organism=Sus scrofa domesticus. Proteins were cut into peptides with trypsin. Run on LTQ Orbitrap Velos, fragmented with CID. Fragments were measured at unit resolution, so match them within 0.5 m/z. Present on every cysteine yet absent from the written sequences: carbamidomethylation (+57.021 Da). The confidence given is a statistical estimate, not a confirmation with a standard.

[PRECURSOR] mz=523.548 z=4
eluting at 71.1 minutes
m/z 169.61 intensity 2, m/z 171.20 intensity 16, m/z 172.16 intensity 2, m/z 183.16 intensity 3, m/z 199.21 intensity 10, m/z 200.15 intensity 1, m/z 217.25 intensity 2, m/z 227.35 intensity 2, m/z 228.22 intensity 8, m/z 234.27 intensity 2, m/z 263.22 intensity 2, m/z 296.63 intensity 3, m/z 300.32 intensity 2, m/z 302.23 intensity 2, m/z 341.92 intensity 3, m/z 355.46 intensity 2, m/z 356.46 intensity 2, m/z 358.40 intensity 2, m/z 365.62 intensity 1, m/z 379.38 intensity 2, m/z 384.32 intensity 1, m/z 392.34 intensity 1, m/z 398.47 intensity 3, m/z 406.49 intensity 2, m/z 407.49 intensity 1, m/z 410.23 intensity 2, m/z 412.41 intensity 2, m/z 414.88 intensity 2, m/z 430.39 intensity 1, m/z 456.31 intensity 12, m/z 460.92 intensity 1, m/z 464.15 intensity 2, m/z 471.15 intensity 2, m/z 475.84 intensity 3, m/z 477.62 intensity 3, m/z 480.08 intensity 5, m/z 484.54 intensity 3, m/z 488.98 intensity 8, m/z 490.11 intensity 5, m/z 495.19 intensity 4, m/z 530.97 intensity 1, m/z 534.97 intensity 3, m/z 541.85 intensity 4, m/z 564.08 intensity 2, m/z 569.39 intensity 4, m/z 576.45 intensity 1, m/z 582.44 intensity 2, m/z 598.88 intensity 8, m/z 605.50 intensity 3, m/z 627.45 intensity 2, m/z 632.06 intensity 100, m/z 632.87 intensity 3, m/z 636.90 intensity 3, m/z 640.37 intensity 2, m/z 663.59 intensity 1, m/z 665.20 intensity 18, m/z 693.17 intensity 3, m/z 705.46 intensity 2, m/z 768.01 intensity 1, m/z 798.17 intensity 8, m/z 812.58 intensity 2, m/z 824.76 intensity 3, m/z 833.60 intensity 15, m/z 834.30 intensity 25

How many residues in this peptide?
19 residues long.

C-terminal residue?
Lysine, written K.

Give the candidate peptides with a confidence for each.
VVVKAPDEETLVELLTHAK
Estimated probability: 0.99

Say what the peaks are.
{"632.06": "y17 3+ or b12-H2O 2+", "665.20": "y18 3+ or y6-NH3", "171.20": "a2", "833.60": "y15 2+", "456.31": "y4", "199.21": "b2", "798.17": "y14 2+", "569.39": "y5", "484.54": "b9 2+", "534.97": "b10 2+", "627.45": "y11 2+"}

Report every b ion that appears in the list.
b2, b9 and b10.

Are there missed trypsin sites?
Missed cleavages: 1; C-terminal to K4.

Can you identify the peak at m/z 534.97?
At m/z 534.97: b10 2+, corresponding to the first 10 residues (VVVKAPDEET), charge 2+.